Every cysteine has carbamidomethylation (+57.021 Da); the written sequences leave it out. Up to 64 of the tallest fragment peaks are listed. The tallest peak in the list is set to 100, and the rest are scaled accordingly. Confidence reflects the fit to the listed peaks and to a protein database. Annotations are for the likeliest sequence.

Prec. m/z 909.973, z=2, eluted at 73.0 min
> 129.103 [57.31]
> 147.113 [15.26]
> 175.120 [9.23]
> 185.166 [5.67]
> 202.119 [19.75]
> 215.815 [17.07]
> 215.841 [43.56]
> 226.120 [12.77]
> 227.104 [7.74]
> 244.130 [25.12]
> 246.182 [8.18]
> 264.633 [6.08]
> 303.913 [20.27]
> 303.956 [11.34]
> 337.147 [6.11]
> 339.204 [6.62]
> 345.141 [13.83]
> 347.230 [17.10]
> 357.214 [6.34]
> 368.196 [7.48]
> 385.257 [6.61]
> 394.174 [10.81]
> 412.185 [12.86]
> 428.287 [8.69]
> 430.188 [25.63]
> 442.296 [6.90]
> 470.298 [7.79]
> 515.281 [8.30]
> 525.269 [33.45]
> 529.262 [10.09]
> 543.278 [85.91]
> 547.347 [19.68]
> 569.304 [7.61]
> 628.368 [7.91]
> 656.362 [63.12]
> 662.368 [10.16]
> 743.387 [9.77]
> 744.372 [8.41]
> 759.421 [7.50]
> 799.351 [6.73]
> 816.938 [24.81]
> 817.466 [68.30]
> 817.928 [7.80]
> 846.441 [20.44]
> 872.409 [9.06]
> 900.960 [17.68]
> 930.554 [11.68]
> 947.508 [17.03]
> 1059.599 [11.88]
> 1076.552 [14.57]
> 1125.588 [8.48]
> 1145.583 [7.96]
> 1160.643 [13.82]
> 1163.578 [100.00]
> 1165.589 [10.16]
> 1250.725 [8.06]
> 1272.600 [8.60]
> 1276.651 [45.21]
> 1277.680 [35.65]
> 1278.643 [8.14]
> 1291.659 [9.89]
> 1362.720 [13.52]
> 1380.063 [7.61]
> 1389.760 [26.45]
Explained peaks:
m/z 129.10: y1-H2O
m/z 147.11: y1
m/z 244.13: DK internal
m/z 246.18: y2
m/z 347.23: y3
m/z 357.21: DKL internal
m/z 412.19: b4-H2O
m/z 430.19: b4
m/z 442.30: y4-H2O
m/z 470.30: DKLI internal
m/z 515.28: a5
m/z 525.27: b5-H2O
m/z 543.28: b5
m/z 547.35: y5
m/z 628.37: a6
m/z 656.36: b6
m/z 662.37: y6
m/z 743.39: b7
m/z 759.42: y14(2+)
m/z 816.94: y15(2+)
m/z 900.96: precursor-H2O(2+)
m/z 947.51: y9
m/z 1076.55: y10
m/z 1145.58: y11-H2O
m/z 1163.58: y11
m/z 1272.60: b12
m/z 1276.65: y12
m/z 1389.76: y13
Candidate: ADDKLISEEGVDSLTVK (confidence 99%)
PTMs: none; Formula: C77H131N19O31; Monoisotopic mass: 1817.9258 Da; Cleavages seen: 12 of 16; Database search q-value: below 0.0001; Taxon: Mus musculus

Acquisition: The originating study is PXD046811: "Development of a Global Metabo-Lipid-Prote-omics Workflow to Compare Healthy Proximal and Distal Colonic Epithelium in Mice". Organism of origin: Mus musculus. Sample details: genotype: wild type; health: healthy. Protein digestion was performed with trypsin. Fragmentation by HCD; spectra measured on Q Exactive HF-X.